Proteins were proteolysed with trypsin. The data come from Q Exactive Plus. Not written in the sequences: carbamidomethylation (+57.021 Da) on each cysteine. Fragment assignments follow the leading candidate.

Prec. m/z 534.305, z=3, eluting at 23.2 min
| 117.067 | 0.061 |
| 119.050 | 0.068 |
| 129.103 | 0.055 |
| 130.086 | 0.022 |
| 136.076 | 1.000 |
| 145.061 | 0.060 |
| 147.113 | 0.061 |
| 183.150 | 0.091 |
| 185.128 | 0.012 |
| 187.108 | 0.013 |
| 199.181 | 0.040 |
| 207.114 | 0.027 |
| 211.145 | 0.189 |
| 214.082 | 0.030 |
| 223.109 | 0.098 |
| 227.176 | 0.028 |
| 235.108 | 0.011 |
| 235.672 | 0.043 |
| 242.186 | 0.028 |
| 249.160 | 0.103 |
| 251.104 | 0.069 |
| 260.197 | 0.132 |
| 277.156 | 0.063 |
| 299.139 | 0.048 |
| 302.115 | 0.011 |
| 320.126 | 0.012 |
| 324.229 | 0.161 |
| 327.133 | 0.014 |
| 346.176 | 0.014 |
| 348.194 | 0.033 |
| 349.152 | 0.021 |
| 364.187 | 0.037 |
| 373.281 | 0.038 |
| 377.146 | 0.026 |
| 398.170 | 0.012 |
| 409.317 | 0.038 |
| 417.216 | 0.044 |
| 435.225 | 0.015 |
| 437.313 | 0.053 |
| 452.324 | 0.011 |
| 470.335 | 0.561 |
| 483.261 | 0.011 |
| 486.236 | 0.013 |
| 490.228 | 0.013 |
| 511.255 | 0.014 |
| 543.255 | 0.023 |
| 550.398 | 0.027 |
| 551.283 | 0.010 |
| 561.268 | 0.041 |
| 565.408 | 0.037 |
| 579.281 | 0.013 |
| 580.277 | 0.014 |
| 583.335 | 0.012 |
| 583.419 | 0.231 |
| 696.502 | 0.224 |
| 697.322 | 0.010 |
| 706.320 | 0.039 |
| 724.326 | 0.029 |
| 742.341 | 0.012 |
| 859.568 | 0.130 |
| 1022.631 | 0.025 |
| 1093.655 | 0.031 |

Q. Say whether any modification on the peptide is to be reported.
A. No, none.

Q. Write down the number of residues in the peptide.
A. The peptide is 14 residues long.

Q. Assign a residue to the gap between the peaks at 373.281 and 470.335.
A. The difference is 97.054, which corresponds to proline (P), residue mass 97.053.

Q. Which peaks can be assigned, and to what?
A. y1 +K 147.11 | y2 +L 260.20 | y3 +L 373.28 | y4 +P 470.34 | y4²⁺ 235.67 | y5 +L 583.42 | y6 +L 696.50 | y7 +Y 859.57 | y8 +Y 1022.63 | b2 +GS 145.06 | b6 579.28 | b7 +Y 742.34 | y1-H2O 129.10 | y1-NH3 130.09 | y2-H2O 242.19 | y4-H2O 452.32 | b3-H2O 214.08 | b4-H2O 377.15 | b5-H2O 490.23 | b6-H2O 561.27 | b7-H2O 724.33 | a2 117.07 | a6 551.28 | int LP-CO 183.15 | int LA 185.13 | int LL-CO 199.18 | int AY-CO 207.11 | int LP 211.15 | int SY-CO 223.11 | int LL 227.18 | int AY 235.11 | int YL-CO 249.16 | int SY 251.10 | int YL 277.16 | int YY-CO 299.14 | int LLP 324.23 | int YY 327.13 | int SYL-H2O 346.18 | int YLA 348.19 | int SYL 364.19 | int AYY 398.17 | int SYLA 435.23 | int LLPL 437.31 | int YLAY 511.26 | imm(Y) 136.08

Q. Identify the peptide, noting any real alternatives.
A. GSSYLAYYLLPLLK - near certain

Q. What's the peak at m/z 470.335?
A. The peak at m/z 470.335 comes from y4, that is, the last 4 residues (PLLK), charge 1+.